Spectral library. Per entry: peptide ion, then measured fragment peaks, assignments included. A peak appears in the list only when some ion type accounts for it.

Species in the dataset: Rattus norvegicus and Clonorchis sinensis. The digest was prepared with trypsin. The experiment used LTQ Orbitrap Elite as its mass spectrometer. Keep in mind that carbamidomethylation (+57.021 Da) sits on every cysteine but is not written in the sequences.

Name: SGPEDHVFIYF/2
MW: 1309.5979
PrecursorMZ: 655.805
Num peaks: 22
110.070 217 imm(H)
120.080 475 imm(F)
136.075 999 imm(Y)
155.080 24 int. GP
166.085 145 y1
209.137 34 int. HV-28
225.096 26 int. DH-28
227.100 29 int. PE
237.132 30 int. HV
253.090 26 int. DH
329.148 47 y2
342.128 38 int. PED
352.157 34 int. DHV
479.185 45 int. PEDH
578.256 39 int. PEDHV
595.244 59 a6
605.230 43 b6-18
623.238 178 b6
694.312 90 a7
704.295 24 b7-18
722.306 112 b7
869.374 62 b8
Estimated probability: 99%